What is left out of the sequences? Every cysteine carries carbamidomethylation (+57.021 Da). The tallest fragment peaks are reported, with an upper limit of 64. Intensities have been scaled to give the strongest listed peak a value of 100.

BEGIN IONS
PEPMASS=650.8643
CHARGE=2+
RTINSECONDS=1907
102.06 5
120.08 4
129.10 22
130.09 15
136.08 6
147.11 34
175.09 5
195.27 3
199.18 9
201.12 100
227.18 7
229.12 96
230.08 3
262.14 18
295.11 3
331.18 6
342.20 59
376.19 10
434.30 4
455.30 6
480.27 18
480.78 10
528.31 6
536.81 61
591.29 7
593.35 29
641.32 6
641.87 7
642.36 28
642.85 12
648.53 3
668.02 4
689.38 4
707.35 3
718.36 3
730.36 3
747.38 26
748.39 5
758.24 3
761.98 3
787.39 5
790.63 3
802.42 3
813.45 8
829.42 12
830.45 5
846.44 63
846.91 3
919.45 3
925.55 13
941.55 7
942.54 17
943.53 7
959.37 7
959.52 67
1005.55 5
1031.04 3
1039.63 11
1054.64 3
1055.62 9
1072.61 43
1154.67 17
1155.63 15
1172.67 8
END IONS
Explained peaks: 147.11 is y(1) +K, 262.14 is y(2) +D, 376.19 is y(3) +N, 747.38 is y(6) +RSQ, 846.44 is y(7) +V, 959.52 is y(8) +I, 480.27 is y(8)^2, 1072.61 is y(9) +L, 536.81 is y(9)^2, 593.35 is y(10)^2 +L, 229.12 is b(2) +DL, 342.20 is b(3) +L, 925.55 is b(8), 129.10 is y(1)-H2O, 130.09 is y(1)-NH3, 829.42 is y(7)-NH3, 201.12 is a(2), 642.36 is p-NH3^2, 199.18 is int LL-CO, 227.18 is int LL
ID: DLLIVRSQNDK
Conf.: firm
PTMs: none
Calculated monoisotopic mass: 1299.7147 Da
Source protein: Integrin alpha-1 (ITGA1, P56199)
Protein positions: 828-838
Species: Homo sapiens
Observed mass: 1299.714 Da
Residues whose order the peaks leave open: R6-Q8

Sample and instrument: organism=Homo sapiens. For digestion, trypsin was used. Fragmentation | HCD.